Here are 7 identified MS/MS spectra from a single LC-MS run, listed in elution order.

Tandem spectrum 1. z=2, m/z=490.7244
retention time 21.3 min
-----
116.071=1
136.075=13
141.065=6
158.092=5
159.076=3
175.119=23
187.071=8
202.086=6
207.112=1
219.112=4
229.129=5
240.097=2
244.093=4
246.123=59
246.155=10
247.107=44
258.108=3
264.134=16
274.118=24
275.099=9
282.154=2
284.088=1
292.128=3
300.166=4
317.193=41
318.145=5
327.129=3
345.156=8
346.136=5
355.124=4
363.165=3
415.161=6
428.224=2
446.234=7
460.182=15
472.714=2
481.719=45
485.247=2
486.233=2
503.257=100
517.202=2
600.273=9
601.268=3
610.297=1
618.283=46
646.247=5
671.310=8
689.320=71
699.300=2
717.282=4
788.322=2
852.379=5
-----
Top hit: QYADGEAAR, probability 99%
Mods: none
Backbone bonds with an ion: 8 of 8
Identified fragments: Y immonium at 136.075, y1-NH3 at 158.092, int. AD-CO at 159.076, y1 at 175.119, int. AD at 187.071, y2-NH3 at 229.129, int. GEA-H2O at 240.097, int. ADG at 244.093, y2 at 246.155, int. GEA at 258.108, a2 at 264.134, b2-H2O at 274.118, b2-NH3 at 275.099, b2 at 292.128, y3-NH3 at 300.166, y3 at 317.193, b3-H2O at 345.156, b3-NH3 at 346.136, b3 at 363.165, y4-H2O at 428.224, y4 at 446.234, b4-H2O at 460.182, precursor-H2O^2 at 481.719, y5-H2O at 485.247, y5-NH3 at 486.233, y5 at 503.257, b5-H2O at 517.202, y6-H2O at 600.273, y6 at 618.283, b6-H2O at 646.247, y7-H2O at 671.310, y7 at 689.320, b7-H2O at 717.282, b8-H2O at 788.322, y8 at 852.379

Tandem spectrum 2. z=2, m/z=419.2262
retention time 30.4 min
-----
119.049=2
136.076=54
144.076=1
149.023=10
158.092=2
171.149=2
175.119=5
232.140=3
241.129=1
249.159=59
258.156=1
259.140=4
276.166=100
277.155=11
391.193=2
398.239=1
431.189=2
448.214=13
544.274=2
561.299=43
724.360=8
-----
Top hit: LYIGDTR, probability 99%
Mods: none
Backbone bonds with an ion: 6 of 6
Identified fragments: Y immonium at 136.076, y1-NH3 at 158.092, y1 at 175.119, a2 at 249.159, y2-H2O at 258.156, y2 at 276.166, b2 at 277.155, y3 at 391.193, y4-NH3 at 431.189, y4 at 448.214, b5-H2O at 544.274, y5 at 561.299, y6 at 724.360

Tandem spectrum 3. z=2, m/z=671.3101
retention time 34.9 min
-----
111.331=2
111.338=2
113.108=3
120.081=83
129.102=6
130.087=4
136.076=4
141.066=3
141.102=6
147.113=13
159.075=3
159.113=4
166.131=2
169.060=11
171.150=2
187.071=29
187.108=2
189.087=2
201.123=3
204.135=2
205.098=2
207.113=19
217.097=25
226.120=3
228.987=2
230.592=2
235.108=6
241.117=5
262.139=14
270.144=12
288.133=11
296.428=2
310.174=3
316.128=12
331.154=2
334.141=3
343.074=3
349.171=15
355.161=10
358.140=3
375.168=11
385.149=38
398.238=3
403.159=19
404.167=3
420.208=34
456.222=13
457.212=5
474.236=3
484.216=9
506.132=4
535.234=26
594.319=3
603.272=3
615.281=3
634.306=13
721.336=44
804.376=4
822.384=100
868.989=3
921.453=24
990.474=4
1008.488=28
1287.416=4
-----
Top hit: EGFSVTSVDASDK, probability 99%
Mods: none
Backbone bonds with an ion: 11 of 12
Identified fragments: F immonium at 120.081, y1-H2O at 129.102, y1-NH3 at 130.087, y1 at 147.113, a2 at 159.075, int. SV-CO at 159.113, b2-H2O at 169.060, b2 at 187.071, int. SV at 187.108, int. TS at 189.087, int. VT at 201.123, int. GF at 205.098, int. FS-CO at 207.113, int. FS-H2O at 217.097, int. FS at 235.108, y2 at 262.139, b3-H2O at 316.128, b3 at 334.141, y3 at 349.171, b4-H2O at 403.159, y4 at 420.208, y5 at 535.234, b6-H2O at 603.272, y6 at 634.306, y7 at 721.336, y8-H2O at 804.376, y8 at 822.384, y9 at 921.453, y10-H2O at 990.474, y10 at 1008.488

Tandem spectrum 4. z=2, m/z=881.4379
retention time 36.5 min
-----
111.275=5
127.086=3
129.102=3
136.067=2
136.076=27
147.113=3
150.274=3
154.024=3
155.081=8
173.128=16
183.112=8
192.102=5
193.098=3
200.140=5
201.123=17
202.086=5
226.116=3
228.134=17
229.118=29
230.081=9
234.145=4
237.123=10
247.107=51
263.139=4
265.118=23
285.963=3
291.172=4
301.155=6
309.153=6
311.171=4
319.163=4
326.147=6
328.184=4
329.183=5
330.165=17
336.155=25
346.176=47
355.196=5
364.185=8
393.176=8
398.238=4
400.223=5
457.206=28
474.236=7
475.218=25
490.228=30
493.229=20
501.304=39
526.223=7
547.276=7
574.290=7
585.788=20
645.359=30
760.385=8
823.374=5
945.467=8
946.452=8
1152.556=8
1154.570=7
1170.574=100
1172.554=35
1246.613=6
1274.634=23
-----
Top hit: YTVQ[Deamidated]VPGAGQDGSPGLSK, probability 98%
Mods: deamidation on Q4
Backbone bonds with an ion: 10 of 17
Identified fragments: int. PG-CO at 127.086, y1-H2O at 129.102, Y immonium at 136.076, y1 at 147.113, int. PG at 155.081, int. TV-CO at 173.128, int. TV-H2O at 183.112, int. TV at 201.123, int. VQ[Deamidated] at 229.118, y2 at 234.145, a2 at 237.123, b2-H2O at 247.107, b2 at 265.118, int. TVQ[Deamidated] at 330.165, b3-H2O at 346.176, int. SPGL at 355.196, b3 at 364.185, b4-H2O at 475.218, b4 at 493.229, y5 at 501.304, int. PGAGQD at 526.223, b5-H2O at 574.290, y13^2 at 585.788, y7 at 645.359, y8 at 760.385, y10 at 945.467, y13-H2O at 1152.556, y13 at 1170.574

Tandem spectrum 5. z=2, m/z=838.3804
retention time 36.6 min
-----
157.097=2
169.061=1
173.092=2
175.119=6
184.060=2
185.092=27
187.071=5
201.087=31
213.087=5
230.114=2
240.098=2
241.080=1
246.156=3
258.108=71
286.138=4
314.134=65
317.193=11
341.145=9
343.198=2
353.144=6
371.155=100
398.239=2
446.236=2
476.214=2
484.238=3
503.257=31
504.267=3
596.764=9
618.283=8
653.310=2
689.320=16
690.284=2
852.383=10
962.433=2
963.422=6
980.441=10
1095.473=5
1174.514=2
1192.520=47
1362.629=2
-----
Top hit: [Acetyl]-AAEGLPDQYADGEAAR, probability 99%
Mods: acetylation on the N-terminus
Backbone bonds with an ion: 14 of 15
Identified fragments: a2 at 157.097, int. EG-H2O at 169.061, int. AE-CO at 173.092, y1 at 175.119, b2 at 185.092, int. EG at 187.071, int. AE at 201.087, int. PD at 213.087, int. AEG-H2O at 240.098, y2 at 246.156, int. AEG at 258.108, a3 at 286.138, b3 at 314.134, y3 at 317.193, int. PDQ at 341.145, b4-H2O at 353.144, b4 at 371.155, y4 at 446.236, b5 at 484.238, y5 at 503.257, y11^2 at 596.764, y6 at 618.283, y12^2 at 653.310, y7 at 689.320, y8 at 852.383, y9-H2O at 962.433, y9-NH3 at 963.422, y9 at 980.441, y10 at 1095.473, y11-H2O at 1174.514, y11 at 1192.520, y13 at 1362.629

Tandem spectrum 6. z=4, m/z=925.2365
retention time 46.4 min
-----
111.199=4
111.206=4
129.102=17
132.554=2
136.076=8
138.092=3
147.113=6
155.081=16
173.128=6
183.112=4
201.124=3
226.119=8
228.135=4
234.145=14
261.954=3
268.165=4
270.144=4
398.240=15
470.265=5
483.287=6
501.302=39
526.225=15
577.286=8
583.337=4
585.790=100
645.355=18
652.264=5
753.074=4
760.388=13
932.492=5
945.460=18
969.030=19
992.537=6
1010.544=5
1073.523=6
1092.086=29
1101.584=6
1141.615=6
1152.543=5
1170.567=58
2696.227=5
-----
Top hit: VTTSVLIVNNKAHMVTLDYTVQVPGAGQDGSPGLSK with an M+1 precursor, probability 90%
Mods: none
Backbone bonds with an ion: 10 of 35
Identified fragments: y1-H2O at 129.102, Y immonium at 136.076, y1 at 147.113, int. PG at 155.081, a2 at 173.128, b2-H2O at 183.112, b2 at 201.124, int. PGA at 226.119, int. VQ at 228.135, y2 at 234.145, int. PGL at 268.165, b5-H2O at 470.265, y5-H2O at 483.287, y5 at 501.302, int. PGAGQD at 526.225, b6-H2O at 583.337, y13^2 at 585.790, y7 at 645.355, y8 at 760.388, y10 at 945.460, b18^2 at 969.030, y12 at 1073.523, b20-H2O^2 at 1092.086, b21-H2O^2 at 1141.615, y13 at 1170.567

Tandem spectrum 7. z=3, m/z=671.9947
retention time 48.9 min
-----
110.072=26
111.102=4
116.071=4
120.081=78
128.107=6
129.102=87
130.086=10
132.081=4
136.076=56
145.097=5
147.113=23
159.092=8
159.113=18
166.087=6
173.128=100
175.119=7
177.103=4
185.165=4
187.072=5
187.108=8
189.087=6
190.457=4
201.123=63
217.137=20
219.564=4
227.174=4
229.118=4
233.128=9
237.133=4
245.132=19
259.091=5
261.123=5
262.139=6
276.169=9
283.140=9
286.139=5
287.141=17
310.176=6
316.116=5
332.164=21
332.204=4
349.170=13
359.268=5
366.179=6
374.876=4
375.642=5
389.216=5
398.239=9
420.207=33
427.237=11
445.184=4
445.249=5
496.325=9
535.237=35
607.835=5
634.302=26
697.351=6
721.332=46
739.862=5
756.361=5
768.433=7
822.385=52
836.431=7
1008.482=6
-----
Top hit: SIMLVEEGFSVTSVDASDK, probability 99%
Mods: none
Backbone bonds with an ion: 12 of 18
Identified fragments: F immonium at 120.081, y1-H2O at 129.102, y1-NH3 at 130.086, y1 at 147.113, int. SV-CO at 159.113, y3-H2O^2 at 166.087, a2 at 173.128, int. EG at 187.072, int. SV at 187.108, int. TS at 189.087, b2 at 201.123, int. IM-CO at 217.137, int. VE at 229.118, int. IM at 245.132, int. EE at 259.091, y2 at 262.139, int. VDA at 286.139, int. EEG at 316.116, b3 at 332.164, y3 at 349.170, y4 at 420.207, b4-H2O at 427.237, b4 at 445.249, y5 at 535.237, y6 at 634.302, y7 at 721.332, y8 at 822.385, y10 at 1008.482

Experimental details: The biological material was derived from Homo sapiens. These are HCD spectra.